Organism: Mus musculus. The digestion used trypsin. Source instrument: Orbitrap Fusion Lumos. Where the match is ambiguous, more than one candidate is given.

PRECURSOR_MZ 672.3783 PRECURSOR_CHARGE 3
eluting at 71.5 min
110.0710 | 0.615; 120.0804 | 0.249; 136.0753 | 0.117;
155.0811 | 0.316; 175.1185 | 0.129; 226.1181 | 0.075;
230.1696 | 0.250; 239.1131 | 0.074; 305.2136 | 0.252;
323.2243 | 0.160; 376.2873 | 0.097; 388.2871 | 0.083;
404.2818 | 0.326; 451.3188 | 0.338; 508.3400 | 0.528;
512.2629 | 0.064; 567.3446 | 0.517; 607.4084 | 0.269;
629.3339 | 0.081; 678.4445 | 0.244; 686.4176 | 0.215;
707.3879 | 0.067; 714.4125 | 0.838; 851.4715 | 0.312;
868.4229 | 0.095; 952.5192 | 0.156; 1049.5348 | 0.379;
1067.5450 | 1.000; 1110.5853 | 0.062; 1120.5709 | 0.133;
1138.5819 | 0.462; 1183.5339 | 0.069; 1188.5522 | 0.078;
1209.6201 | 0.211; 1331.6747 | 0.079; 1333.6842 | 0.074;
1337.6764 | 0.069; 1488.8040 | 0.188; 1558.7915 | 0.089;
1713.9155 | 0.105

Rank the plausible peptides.
(tmtpro)-VYFHTDAAQAVGK(tmtpro), probability 0.99

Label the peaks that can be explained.
1067.5450,b6
714.4125,b3
110.0710,immonium H
508.3400,y2
567.3446,b2
1138.5819,b7
1049.5348,b6-H2O
451.3188,y1
404.2818,b1
851.4715,b4
607.4084,y3
305.2136,tag ion
120.0804,immonium F
678.4445,y4
686.4176,a3
1209.6201,b8
952.5192,b5
1120.5709,b7-H2O
136.0753,immonium Y
376.2873,a1
239.1131,int. HT
1337.6764,b9
1110.5853,a7

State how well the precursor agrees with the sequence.
The m/z calculates to 672.3784, so the error is -0.1 ppm.

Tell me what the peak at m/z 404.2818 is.
The ion b1 accounts for m/z 404.2818: the first residue (V), charge 1+.